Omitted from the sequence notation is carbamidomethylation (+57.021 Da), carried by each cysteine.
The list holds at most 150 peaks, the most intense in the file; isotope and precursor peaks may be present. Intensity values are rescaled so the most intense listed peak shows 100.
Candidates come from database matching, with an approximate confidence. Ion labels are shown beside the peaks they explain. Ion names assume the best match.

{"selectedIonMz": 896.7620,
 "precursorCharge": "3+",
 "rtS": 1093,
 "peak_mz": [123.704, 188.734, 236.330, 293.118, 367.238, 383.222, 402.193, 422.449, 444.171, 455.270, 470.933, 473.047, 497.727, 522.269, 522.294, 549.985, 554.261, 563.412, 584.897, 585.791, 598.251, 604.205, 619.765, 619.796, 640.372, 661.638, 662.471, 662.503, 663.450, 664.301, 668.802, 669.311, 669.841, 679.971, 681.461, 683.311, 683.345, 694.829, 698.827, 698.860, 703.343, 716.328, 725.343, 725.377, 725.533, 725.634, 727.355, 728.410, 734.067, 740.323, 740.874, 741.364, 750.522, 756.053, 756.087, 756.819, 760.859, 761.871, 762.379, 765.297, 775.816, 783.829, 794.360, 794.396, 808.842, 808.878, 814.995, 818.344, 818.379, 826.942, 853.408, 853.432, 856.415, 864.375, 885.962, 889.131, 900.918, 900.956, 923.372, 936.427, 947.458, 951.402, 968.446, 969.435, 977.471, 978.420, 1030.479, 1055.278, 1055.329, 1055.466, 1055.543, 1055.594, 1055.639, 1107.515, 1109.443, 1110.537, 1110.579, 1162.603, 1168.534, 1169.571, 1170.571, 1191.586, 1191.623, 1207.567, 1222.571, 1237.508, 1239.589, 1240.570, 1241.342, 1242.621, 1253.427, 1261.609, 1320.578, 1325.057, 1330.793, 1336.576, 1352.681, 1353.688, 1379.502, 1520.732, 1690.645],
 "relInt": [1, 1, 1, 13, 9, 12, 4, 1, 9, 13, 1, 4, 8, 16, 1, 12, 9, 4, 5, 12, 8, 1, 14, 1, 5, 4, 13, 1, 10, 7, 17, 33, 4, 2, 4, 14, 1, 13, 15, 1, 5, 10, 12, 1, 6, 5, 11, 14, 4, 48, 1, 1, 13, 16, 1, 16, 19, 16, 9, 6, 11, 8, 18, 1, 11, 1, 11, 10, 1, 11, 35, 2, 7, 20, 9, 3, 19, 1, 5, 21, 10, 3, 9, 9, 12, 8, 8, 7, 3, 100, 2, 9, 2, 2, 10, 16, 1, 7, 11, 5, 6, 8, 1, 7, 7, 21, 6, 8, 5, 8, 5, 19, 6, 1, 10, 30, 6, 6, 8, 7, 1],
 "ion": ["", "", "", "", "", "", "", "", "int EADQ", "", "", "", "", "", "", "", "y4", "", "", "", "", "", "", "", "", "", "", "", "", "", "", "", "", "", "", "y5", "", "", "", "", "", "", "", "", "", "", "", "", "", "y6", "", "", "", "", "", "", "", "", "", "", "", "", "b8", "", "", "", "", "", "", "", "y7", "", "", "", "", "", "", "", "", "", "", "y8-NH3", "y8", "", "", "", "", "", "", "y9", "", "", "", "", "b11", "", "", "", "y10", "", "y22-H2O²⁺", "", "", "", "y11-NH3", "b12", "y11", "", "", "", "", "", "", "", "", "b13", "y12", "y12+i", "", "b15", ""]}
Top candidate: CVAAATGYEADQVIAISDLGEYESR
Certainty: high
PTMs: only the fixed ones
Chemical formula: C114H178N30O43S
Mass error: +9.6 ppm
Matched intensity: 31%
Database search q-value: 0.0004
Residues whose order the peaks leave open: C1-Y8, E9-D11, Y22-R25

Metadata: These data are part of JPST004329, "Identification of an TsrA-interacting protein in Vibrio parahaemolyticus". Conditions of this sample: organism: Vibrio parahaemolyticus; strain: RIMD2210633. Enzyme: trypsin.